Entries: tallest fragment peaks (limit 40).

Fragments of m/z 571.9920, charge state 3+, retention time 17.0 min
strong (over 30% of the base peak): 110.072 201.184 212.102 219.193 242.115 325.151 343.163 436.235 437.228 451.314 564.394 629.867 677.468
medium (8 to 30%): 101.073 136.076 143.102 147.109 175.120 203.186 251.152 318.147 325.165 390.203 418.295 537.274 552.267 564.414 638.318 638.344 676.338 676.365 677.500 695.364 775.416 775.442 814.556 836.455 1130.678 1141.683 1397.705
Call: [Acetyl]-AQTIGASGATHLIK[iTRAQ8plex]
Chance of being right: 0.99
Elemental formula: C68[13C]7H128N21[15N]O23
Calculated mass: 1712.9728 Da
Matched intensity: 38%
Bonds covered: 7 of 13
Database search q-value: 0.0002
Residues the ladder does not order: A1-Q2, G5-A6, S7-T10, H11-L12
Identified fragments: [(110.072, "immonium H"), (242.115, "b2"), (325.151, "b3-H2O"), (343.163, "b3"), (451.314, "y1"), (564.394, "y2"), (629.867, "y10(2+)"), (814.556, "y4"), (1130.678, "y8")]

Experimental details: This sample is of Arachis hypogaea origin. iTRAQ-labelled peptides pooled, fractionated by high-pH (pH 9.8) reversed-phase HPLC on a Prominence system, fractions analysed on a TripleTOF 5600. Sample details: run type: fraction series; material: shell; extract: high-pH reversed-phase peptide fraction; itraq channels: mixed treatment conditions. The peptides result from digestion with trypsin. Mass spectrometer used: TripleTOF 5600.